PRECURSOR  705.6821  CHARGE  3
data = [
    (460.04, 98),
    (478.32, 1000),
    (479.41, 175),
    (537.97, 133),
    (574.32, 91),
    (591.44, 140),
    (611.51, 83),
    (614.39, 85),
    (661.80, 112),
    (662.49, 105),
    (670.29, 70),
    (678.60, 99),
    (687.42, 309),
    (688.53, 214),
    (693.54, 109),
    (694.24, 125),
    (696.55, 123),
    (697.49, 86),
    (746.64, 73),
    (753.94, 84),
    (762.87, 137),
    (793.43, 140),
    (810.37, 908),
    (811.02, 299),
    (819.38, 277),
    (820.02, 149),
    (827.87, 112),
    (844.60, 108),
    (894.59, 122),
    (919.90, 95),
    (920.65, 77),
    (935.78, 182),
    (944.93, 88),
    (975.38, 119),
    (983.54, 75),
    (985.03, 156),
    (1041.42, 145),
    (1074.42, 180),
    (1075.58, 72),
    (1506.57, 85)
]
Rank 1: VQESGLTEMVFTDSIPYAK [0.99]
PTMs: none
Molecular formula: C94H147N21O32S
Cleavages seen: 11 of 18
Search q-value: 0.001
Neutral mass: 2114.024 Da
Order not fixed by the main ion series: V1-Q2, E3-L6, T7-E8, P16-A18
What each peak is:
y4: 478.32
y4 isotope: 479.41
b10^2+: 537.97
y5-NH3: 574.32
y5: 591.44
b11^2+: 611.51
b6: 614.39
b12^2+: 661.80
y6: 678.60
a7: 687.42
b14-H2O^2+: 753.94
b14^2+: 762.87
y7: 793.43
b15-H2O^2+: 810.37
b15^2+: 819.38
b8: 844.60
y8: 894.59
y17^2+: 944.93
b9: 975.38
b18^2+: 985.03
y9: 1041.42
b10: 1074.42
b10 isotope: 1075.58

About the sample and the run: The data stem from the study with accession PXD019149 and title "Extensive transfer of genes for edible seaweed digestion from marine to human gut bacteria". organism=Bacteroides thetaiotaomicron. Sample details: strain: 3731. Enzyme: trypsin. Spectrometer: LTQ Orbitrap Classic. MS2 resolution: low (0.5 m/z tolerance).